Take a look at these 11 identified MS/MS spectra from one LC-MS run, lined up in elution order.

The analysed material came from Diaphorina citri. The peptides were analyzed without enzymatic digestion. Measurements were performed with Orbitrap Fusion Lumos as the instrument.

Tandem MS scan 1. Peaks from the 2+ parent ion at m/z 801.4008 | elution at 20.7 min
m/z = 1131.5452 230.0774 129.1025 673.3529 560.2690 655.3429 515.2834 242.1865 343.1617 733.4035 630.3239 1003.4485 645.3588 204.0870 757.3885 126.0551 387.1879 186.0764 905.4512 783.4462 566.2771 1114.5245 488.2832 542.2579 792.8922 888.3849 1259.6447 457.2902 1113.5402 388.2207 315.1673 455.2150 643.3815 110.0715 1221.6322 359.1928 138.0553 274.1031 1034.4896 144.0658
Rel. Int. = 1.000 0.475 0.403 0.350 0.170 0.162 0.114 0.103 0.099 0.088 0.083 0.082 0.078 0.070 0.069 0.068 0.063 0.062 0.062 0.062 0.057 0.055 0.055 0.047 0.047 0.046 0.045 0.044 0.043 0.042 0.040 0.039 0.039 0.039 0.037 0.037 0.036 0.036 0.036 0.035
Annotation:
457.29  y4
733.40  y6
905.45  y8
1034.49  y9
1131.55  y10
566.28  y10^2
1259.64  y11
630.32  y11^2
230.08  b2
343.16  b3
129.10  y1-18
1113.54  y10-18
1114.52  y10-17
315.17  a3
792.89  precursor-17^2
242.19  int. LK
Match: DNLKPEGDFEGRPK, very high
Modifications: none
Formula: C69H108N20O24
Share of listed intensity explained: 59%
Bond coverage: 7 of 13

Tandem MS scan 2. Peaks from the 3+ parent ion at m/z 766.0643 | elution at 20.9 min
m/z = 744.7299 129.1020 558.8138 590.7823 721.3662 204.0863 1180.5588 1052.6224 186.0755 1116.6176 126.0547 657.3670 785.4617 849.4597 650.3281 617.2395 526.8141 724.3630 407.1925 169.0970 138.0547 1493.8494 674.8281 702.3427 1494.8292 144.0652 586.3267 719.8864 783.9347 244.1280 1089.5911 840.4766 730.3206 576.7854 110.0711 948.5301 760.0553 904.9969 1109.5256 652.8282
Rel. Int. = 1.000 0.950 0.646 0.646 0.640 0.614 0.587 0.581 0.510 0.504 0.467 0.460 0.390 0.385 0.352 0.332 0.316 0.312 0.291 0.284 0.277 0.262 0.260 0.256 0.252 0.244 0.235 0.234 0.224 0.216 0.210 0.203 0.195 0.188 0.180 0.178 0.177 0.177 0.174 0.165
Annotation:
650.33  y6
721.37  y7
849.46  y8
948.53  y9
1116.62  y11
558.81  y11^2
719.89  y15^2
783.93  y16^2
840.48  y17^2
905.00  y18^2
617.24  b5
730.32  b6
1109.53  b10
1180.56  b11
590.78  b11^2
674.83  b13^2
724.36  b14^2
586.33  y6-64
657.37  y7-64
785.46  y8-64
1052.62  y11-64
526.81  y11-64^2
744.73  precursor-64^3
760.06  precursor-18^3
169.10  int. AP
244.13  int. DK
110.07  imm. H
Match: (ac)-SDDKELKGGHAPAVKAGGM(ox)RIT, high
Modifications: acetylation on the N-terminus and oxidation on M19
Formula: C96H162N30O33S
Share of listed intensity explained: 68%
Bond coverage: 10 of 21
Protein match: Death-associated protein 1 (LOC103518836, A0A1S3DJB6)

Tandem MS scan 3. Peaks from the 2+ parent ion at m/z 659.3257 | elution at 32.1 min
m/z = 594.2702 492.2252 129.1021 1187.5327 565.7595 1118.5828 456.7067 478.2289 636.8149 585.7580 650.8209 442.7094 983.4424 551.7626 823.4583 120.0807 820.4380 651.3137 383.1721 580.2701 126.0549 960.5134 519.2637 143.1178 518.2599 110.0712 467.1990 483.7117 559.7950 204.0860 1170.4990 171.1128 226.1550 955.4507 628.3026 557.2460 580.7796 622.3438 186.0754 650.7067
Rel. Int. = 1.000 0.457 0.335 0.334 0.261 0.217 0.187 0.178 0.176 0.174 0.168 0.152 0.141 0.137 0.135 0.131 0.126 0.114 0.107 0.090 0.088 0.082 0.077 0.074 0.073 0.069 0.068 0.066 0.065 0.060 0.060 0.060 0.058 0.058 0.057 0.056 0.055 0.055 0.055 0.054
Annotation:
823.46  y7
960.51  y8
383.17  b7^2
456.71  b8^2
983.44  b9
492.23  b9^2
565.76  b10^2
1187.53  b11
594.27  b11^2
483.71  b9-17^2
557.25  b10-17^2
1170.50  b11-17
585.76  b11-17^2
955.45  a9
110.07  imm. H
120.08  imm. F
Match: GGENHNRFAFGI-(amid), very high
Modifications: amidation on the C-terminus
Formula: C58H84N20O16
Share of listed intensity explained: 56%
Bond coverage: 7 of 11
Protein match: Allatostatins (LOC103513243, A0A2U9PG55)

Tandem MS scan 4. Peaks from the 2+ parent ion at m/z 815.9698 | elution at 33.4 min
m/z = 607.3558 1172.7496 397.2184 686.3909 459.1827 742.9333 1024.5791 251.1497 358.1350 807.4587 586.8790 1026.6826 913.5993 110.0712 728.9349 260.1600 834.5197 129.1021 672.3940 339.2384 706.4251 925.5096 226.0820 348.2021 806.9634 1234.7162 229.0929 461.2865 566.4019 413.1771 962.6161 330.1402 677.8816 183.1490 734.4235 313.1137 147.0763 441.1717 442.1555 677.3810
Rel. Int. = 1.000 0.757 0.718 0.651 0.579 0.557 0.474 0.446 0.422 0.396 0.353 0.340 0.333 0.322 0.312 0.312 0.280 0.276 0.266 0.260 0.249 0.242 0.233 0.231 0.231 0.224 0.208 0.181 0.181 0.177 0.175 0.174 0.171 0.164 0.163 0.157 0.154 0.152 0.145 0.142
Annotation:
147.08  y1
260.16  y2
397.22  y3
607.36  y5
706.43  y6
834.52  y7
962.62  y8
1172.75  y10
586.88  y10^2
358.14  b3
459.18  b4
925.51  b8
1024.58  b9
1234.72  b11
686.39  b12^2
742.93  b13^2
226.08  b2-18
441.17  b4-18
442.16  b4-17
677.38  b12-18^2
677.88  b12-17^2
734.42  b13-17^2
330.14  a3
806.96  precursor-18^2
807.46  precursor-17^2
229.09  int. NN
251.15  int. IH
339.24  int. PLK
348.20  int. PIH
461.29  int. PIHL
566.40  int. PLKKV
110.07  imm. H
Match: (ac)-SNNTPLKKVPIHLQ, very high
Modifications: acetylation on the N-terminus
Formula: C73H123N21O21
Share of listed intensity explained: 84%
Bond coverage: 9 of 13
Protein match: dihydropyrimidinase (LOC103509550, A0A1S3D1S6)

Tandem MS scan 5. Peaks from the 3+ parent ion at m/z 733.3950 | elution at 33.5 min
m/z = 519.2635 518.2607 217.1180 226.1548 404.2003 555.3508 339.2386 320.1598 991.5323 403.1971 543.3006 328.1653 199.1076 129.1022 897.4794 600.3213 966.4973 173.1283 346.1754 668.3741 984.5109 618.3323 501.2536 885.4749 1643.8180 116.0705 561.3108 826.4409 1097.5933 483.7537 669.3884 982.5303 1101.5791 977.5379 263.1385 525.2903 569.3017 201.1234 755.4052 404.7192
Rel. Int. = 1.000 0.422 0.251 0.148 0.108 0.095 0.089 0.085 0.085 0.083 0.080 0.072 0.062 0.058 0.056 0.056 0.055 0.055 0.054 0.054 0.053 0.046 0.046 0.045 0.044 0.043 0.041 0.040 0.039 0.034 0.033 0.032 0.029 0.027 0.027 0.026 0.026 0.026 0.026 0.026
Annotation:
217.12  y2
555.35  y5
1101.58  y10
569.30  b5
668.37  b6
755.41  b7
826.44  b8
897.48  b9
984.51  b10
1097.59  b11
1643.82  b16
991.53  b19^2
199.11  y2-18
404.72  b8-18^2
966.50  b10-18
483.75  b10-18^2
982.53  b19-18^2
339.24  int. PKL
Match: SREPVVSAASLSETTQPKLPT, high
Modifications: none
Formula: C94H160N26O34
Share of listed intensity explained: 30%
Bond coverage: 9 of 20
Protein match: Proteoglycan 4-like (LOC103524980, A0A3Q0INY9)

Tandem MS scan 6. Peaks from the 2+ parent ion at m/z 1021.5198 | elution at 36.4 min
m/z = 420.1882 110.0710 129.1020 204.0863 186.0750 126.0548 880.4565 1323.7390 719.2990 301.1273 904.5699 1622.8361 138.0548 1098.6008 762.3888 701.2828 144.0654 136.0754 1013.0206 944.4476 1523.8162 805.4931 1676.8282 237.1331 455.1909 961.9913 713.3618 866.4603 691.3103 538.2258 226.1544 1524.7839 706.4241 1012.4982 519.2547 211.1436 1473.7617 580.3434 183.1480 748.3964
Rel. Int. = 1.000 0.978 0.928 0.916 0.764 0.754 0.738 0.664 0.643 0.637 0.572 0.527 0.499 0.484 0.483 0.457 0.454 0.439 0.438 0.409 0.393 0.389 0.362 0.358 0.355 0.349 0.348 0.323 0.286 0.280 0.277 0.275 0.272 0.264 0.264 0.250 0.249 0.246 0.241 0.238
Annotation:
420.19  y3
519.25  y4
1098.60  y10
1323.74  y12
455.19  b5
719.30  b7
944.45  b9
762.39  b15^2
1622.84  b16
880.46  b17^2
961.99  b18^2
538.23  b6-18
701.28  b7-18
1013.02  precursor-17^2
226.15  int. PK
237.13  int. VH
301.13  int. HY
580.34  int. PGQVVV
110.07  imm. H
136.08  imm. Y
Match: PGDGQTYPKPGQVVVVHYT, high
Modifications: none
Formula: C93H140N24O28
Share of listed intensity explained: 53%
Bond coverage: 7 of 18

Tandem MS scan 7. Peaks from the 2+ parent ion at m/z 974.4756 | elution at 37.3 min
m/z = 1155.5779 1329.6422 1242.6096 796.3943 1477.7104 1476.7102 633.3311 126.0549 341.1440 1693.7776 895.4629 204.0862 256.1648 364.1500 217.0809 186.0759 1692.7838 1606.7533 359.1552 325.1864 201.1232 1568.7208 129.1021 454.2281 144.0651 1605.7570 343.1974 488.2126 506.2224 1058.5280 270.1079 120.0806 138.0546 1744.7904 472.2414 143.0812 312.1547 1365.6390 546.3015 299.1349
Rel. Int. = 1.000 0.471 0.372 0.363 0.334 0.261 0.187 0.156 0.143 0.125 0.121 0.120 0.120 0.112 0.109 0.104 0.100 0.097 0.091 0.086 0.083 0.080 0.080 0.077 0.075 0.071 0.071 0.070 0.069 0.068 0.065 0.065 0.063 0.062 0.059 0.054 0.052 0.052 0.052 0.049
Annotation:
546.30  y6
633.33  y7
796.39  y8
895.46  y9
1058.53  y10
1155.58  y11
1242.61  y12
1329.64  y13
1476.71  y14
1605.76  y15
1692.78  y16
143.08  b2
256.16  b3
343.20  b4
472.24  b5
325.19  b4-18
454.23  b5-18
201.12  int. IS
217.08  int. SE
364.15  int. SEF
120.08  imm. F
1477.71  y14 iso1
1606.75  y15 iso1
1693.78  y16 iso1
Match: AAISEFSSPYVYSRGLSGG, very high
Modifications: none
Formula: C87H130N22O29
Share of listed intensity explained: 77%
Bond coverage: 12 of 18

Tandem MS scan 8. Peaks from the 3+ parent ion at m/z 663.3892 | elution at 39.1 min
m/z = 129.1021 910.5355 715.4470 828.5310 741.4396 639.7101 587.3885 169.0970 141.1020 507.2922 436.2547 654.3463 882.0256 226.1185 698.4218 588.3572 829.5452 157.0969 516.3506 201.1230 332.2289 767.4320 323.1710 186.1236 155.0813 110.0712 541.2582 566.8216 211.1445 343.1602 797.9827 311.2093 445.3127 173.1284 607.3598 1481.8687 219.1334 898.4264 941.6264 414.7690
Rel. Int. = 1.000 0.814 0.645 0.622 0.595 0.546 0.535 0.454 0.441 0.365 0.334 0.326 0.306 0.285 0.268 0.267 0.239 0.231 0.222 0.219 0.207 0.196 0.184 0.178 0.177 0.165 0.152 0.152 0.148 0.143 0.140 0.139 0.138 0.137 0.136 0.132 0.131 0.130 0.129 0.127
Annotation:
332.23  y3
445.31  y4
516.35  y5
587.39  y6
715.45  y7
828.53  y8
414.77  y8^2
1481.87  y14
741.44  y14^2
797.98  y15^2
882.03  y17^2
910.54  y18^2
607.36  y18^3
639.71  y19^3
169.10  b2
226.12  b3
323.17  b4
507.29  b6
129.10  y1-18
698.42  y7-17
141.10  a2
155.08  int. PG
186.12  int. GK
211.14  int. LP
436.25  int. PGPAL
541.26  int. PKEDA
654.35  int. PKEDAL
Match: APGPALPKEDALLQAALGKK, very high
Modifications: none
Formula: C90H154N24O26
Share of listed intensity explained: 81%
Bond coverage: 12 of 19

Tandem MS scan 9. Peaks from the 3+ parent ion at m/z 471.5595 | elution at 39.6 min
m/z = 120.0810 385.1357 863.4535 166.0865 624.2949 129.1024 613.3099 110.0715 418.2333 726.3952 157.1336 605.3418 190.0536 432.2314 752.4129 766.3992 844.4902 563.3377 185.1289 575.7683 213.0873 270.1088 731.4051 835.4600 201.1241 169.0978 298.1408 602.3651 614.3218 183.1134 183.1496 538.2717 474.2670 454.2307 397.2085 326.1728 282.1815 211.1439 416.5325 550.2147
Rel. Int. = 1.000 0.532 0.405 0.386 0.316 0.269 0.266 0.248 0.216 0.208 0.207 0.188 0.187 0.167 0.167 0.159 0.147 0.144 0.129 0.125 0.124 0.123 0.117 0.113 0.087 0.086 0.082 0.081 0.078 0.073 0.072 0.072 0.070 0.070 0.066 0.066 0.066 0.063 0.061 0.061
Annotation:
166.09  y1
550.21  y5
613.31  b5
726.40  b6
863.45  b7
432.23  b7^2
538.27  b9^2
624.29  b11^2
835.46  a7
213.09  int. PD
270.11  int. PDG
385.14  int. PDGD
766.40  int. PRFDLH
110.07  imm. H
120.08  imm. F
Match: PPRFDLHPDGDF, high
Modifications: none
Formula: C65H89N17O19
Share of listed intensity explained: 59%
Bond coverage: 5 of 11
Protein match: Myosin heavy chain, muscle-like (LOC103512418, A0A3Q0IZQ4)

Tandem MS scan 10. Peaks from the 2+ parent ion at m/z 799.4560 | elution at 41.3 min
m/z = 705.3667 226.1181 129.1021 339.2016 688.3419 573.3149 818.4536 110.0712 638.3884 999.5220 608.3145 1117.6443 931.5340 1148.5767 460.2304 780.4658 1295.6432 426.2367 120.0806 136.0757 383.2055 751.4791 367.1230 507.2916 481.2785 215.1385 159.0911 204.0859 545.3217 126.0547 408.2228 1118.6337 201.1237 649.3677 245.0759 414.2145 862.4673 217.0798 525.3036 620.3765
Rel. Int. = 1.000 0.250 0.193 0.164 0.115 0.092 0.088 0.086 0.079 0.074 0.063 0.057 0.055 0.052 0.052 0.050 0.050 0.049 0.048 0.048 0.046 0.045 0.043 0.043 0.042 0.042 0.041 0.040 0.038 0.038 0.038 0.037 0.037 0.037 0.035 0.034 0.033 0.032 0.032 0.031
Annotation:
383.21  y3
608.31  y5
705.37  y6
818.45  y7
931.53  y8
1117.64  y10
481.28  b5
780.47  b8
688.34  y6-17
507.29  y9-17^2
649.37  b7-18
201.12  int. LS
226.12  int. PQ
339.20  int. PQL
426.24  int. PQLS
460.23  int. PPQH
525.30  int. PQLSV
573.31  int. PPQHL
638.39  int. PQLSVL
110.07  imm. H
Match: AAPQLSVLIPPQHLN, high
Modifications: none
Formula: C73H120N20O20
Share of listed intensity explained: 71%
Bond coverage: 6 of 14
Protein match: E3 SUMO-protein ligase RanBP2-like (LOC103510510, A0A3Q0IVQ6)

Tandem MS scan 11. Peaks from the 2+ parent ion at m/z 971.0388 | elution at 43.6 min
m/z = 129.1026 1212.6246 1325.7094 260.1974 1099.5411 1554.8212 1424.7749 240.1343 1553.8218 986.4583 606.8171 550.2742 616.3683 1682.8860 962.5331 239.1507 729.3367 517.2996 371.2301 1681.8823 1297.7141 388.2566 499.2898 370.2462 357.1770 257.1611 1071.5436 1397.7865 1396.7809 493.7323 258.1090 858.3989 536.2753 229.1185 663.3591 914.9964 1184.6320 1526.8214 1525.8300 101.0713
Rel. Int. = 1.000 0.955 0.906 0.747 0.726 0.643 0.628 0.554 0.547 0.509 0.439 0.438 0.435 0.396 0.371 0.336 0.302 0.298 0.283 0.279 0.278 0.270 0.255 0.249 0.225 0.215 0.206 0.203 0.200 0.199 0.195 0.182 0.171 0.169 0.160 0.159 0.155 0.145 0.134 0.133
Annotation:
260.20  y2
388.26  y3
517.30  y4
616.37  y5
858.40  b8
986.46  b9
493.73  b9^2
1099.54  b10
550.27  b10^2
1212.62  b11
606.82  b11^2
1325.71  b12
663.36  b12^2
1424.77  b13
1553.82  b14
1681.88  b15
370.25  y3-18
371.23  y3-17
499.29  y4-18
129.10  a2
1071.54  a10
1184.63  a11
1297.71  a12
1396.78  a13
1525.83  a14
962.53  precursor-17^2
229.12  int. VE
257.16  int. QK
258.11  int. EQ
357.18  int. VEQ
101.07  imm. Q
1397.79  a13 iso1
1526.82  a14 iso1
1554.82  b14 iso1
1682.89  b15 iso1
Match: GVSDRVDEQILIVEQKL, very high
Modifications: none
Formula: C84H145N23O29
Share of listed intensity explained: 90%
Bond coverage: 8 of 16
Protein match: LOW QUALITY PROTEIN: uncharacterized protein LOC103513589 (LOC103513589, A0A1S3DA04)